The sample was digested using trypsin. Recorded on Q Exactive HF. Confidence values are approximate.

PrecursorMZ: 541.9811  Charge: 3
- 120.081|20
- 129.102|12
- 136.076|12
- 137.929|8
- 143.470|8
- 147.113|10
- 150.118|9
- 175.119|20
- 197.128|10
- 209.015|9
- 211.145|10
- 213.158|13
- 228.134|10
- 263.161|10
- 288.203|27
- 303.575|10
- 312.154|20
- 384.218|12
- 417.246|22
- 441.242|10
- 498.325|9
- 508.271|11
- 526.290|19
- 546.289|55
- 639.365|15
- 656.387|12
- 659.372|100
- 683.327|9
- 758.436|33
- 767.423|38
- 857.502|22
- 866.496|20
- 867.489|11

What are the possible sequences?
LPVESIQVVLEELR (confidence 99%)

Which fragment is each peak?
- y1 +R, 175.119
- y2 +L, 288.203
- y3 +E, 417.246
- y4 +E, 546.289
- y5 +L, 659.372
- y6 +V, 758.436
- y7 +V, 857.502
- b2 +LP, 211.145
- b5 +VES, 526.290
- b6 +I, 639.365
- b7 +Q, 767.423
- b8 +V, 866.496
- b5-H2O, 508.271
- int(PV), 197.128
- int(VL), 213.158
- int(QV), 228.134

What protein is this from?
Vacuolar protein-sorting-associated protein 25 (VPS25, Q5E9A6), residues 69 to 82.

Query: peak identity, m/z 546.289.
Assignment for m/z 546.289: y4, i.e. the last 4 residues (EELR), charge 1+.